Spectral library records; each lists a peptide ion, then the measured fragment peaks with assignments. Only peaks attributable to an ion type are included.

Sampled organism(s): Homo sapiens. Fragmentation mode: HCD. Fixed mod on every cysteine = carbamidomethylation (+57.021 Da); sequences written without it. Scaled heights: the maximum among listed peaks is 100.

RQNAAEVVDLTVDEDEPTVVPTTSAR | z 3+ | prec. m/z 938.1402
<pre>
(199.11,3) internal-PT
(245.08,3) internal-DE
(298.17,4) internal-PTV
(385.20,2) b7(2+)
(397.24,3) internal-PTVV
(514.79,22) y10(2+)
(590.31,5) b11-H2O(2+)
(599.31,5) b11(2+)
(632.34,100) y6
(639.84,5) b12-H2O(2+)
(670.33,5) b6
(731.40,30) y7
(769.39,12) b7
(830.47,5) y8
(868.46,23) b8
(983.49,5) b9
(1028.57,56) y10
(1096.57,15) b10
(1157.62,4) y11
(1197.62,4) b11
(1272.64,5) y12
(1296.69,9) b12
(1516.70,5) y14
(1784.81,4) b16
</pre>
Confidence: secure

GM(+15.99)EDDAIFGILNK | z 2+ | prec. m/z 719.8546
<pre>
(129.10,14) y1-H2O
(130.09,7) y1-NH3
(141.07,23) b2-CH4SO
(147.11,11) y1
(205.07,62) b2
(261.16,53) y2
(270.11,7) b3-CH4SO
(318.18,6) internal-IFG
(334.11,13) b3
(374.24,67) y3
(385.14,10) b4-CH4SO
(487.33,9) y4
(544.35,52) y5
(546.15,10) b5-H2O
(687.85,13) prec-CH4SO(2+)
(691.42,100) y6
(804.51,37) y7
(875.54,24) y8
(990.56,26) y9
(1105.60,38) y10
(1234.64,59) y11
</pre>
Confidence: secure